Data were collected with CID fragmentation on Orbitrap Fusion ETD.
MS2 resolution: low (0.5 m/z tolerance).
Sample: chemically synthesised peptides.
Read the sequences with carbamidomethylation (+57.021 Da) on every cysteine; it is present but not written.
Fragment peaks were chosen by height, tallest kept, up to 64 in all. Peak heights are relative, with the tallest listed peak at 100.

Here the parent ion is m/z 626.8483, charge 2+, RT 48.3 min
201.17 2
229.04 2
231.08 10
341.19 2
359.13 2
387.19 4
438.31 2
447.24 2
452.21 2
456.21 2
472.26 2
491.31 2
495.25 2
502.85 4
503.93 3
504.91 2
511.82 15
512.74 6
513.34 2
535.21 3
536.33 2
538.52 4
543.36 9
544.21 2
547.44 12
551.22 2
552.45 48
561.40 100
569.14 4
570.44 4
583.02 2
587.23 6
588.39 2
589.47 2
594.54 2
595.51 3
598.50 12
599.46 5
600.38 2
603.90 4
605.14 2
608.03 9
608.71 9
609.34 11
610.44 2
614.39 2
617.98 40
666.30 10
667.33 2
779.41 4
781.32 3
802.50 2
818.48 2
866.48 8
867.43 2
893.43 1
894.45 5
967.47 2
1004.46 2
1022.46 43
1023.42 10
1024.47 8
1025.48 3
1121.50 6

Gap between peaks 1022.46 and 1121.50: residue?
For a gap of 99.04, the match is valine (V), with residue mass 99.07.

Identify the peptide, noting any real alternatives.
DLGTSLGHLQVL [near certain]

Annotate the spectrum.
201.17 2 a2+
229.04 2 b2+
231.08 10 y2+
341.19 2 y3-H2O+
359.13 2 unknown
387.19 4 b4+
438.31 2 unknown
447.24 2 unknown
452.21 2 unknown
456.21 2 b5-H2O+
472.26 2 y4+
491.31 2 unknown
495.25 2 unknown
502.85 4 unknown
503.93 3 unknown
504.91 2 unknown
511.82 15 b10++
512.74 6 unknown
513.34 2 unknown
535.21 3 unknown
536.33 2 unknown
538.52 4 unknown
543.36 9 unknown
544.21 2 unknown
547.44 12 unknown
551.22 2 unknown
552.45 48 b11-H2O++
561.40 100 b11++
569.14 4 unknown
570.44 4 unknown
583.02 2 unknown
587.23 6 b6+
588.39 2 b6+ isotope
589.47 2 unknown
594.54 2 unknown
595.51 3 unknown
598.50 12 unknown
599.46 5 unknown
600.38 2 unknown
603.90 4 unknown
605.14 2 unknown
608.03 9 unknown
608.71 9 unknown
609.34 11 y5+
610.44 2 y5+ isotope
614.39 2 unknown
617.98 40 p-H2O++
666.30 10 y6+
667.33 2 y6+ isotope
779.41 4 y7+
781.32 3 b8+
802.50 2 unknown
818.48 2 unknown
866.48 8 y8+
867.43 2 y8+ isotope
893.43 1 unknown
894.45 5 b9+
967.47 2 unknown
1004.46 2 b10-H2O+
1022.46 43 b10+
1023.42 10 b10+ isotope
1024.47 8 unknown
1025.48 3 unknown
1121.50 6 b11+

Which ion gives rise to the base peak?
m/z 561.40 is due to b11++, that is, the first 11 residues (DLGTSLGHLQV), charge 2+.